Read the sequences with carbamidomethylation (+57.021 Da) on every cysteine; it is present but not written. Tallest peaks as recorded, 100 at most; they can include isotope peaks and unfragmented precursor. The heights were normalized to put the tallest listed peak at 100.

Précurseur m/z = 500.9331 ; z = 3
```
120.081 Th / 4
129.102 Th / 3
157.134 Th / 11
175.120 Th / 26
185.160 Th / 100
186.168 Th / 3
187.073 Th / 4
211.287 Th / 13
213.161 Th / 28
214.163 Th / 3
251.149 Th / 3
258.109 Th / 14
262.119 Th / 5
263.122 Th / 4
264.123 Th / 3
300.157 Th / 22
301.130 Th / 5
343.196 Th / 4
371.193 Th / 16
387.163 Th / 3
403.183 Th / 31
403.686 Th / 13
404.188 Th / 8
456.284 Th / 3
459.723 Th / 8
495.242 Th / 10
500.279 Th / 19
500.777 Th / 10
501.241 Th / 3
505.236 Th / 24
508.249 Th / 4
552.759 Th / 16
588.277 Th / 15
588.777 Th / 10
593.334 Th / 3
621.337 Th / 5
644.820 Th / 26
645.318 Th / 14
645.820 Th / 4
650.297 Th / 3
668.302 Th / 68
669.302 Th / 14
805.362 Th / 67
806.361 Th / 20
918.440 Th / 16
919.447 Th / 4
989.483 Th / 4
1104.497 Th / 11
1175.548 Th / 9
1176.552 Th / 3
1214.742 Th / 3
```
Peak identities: 175.120: y1, 187.073: internal AD, 213.161: b2, 214.163: b2 iso1, 251.149: internal LH, 258.109: internal ADA, 300.157: internal LAD, 301.130: internal HY, 371.193: internal LADA, 387.163: y3-NH3, 403.183: y6^2, 403.686: y6^2 iso1, 404.188: y6^2 iso2, 459.723: y7^2, 495.242: y8^2, 505.236: y4, 552.759: y9^2, 588.277: y10^2, 588.777: y10^2 iso1, 644.820: y11^2, 645.318: y11^2 iso1, 645.820: y11^2 iso2, 650.297: y5-H2O, 668.302: y5, 669.302: y5 iso1, 805.362: y6, 806.361: y6 iso1, 918.440: y7, 919.447: y7 iso1, 989.483: y8, 1104.497: y9, 1175.548: y10, 1176.552: y10 iso1
First choice: LVLADALHYTNDR - 99%
Mass error: +2.8 ppm; Explained intensity: 72%; Bonds covered: 9 of 12; Source protein: Probable cytosol aminopeptidase (pepA, Q57E51); Protein positions: 350-362; Taxon: Brucella abortus; Precursor neutral mass: 1499.777 Da; Order not shown by the fragments: L1-V2, T10-D12

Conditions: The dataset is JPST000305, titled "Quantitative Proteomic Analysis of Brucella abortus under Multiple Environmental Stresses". organism=Brucella abortus. Cells were washed, sonicated in lysis buffer, then proteins were reduced, alkylated and trypsin-digested in solution. Nano-LC C18, 195 min gradient, Q Exactive HF, data-dependent top-15 HCD, label-free quantification with Proteome Discoverer/SEQUEST. Experimental condition: strain: 104-M; material: cells. The peptides come from proteins digested with trypsin.